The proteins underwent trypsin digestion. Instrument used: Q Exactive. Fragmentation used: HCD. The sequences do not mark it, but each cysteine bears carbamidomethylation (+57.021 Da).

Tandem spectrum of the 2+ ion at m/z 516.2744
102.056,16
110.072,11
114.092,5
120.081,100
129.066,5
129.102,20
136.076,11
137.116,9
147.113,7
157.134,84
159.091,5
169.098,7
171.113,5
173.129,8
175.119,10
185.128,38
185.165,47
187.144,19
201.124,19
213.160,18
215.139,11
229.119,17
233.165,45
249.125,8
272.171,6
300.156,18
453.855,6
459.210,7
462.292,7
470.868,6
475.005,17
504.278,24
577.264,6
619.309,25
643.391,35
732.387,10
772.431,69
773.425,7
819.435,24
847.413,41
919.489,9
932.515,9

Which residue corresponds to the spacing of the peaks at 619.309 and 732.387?
Delta = 113.078; match: leucine or isoleucine (L/I) (residue mass 113.084).

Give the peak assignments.
| m/z | ion |
|---|---|
| 120.08 | immonium F |
| 157.13 | a2 |
| 185.13 | b2 |
| 300.16 | b3 |
| 504.28 | y4 |
| 619.31 | y5 |
| 732.39 | y6 |
| 847.41 | b8 |

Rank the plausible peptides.
ALDIDFATR[Label:13C(6)15N(4)] - high, 99%

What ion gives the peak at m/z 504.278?
m/z 504.278 = y4; the last 4 residues (FATR), charge 1+.

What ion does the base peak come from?
m/z 120.081 is immonium F: the immonium ion of phenylalanine.

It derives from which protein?
Retinol-binding protein 2 (RBP2, P50120, Homo sapiens), residues 23 to 31.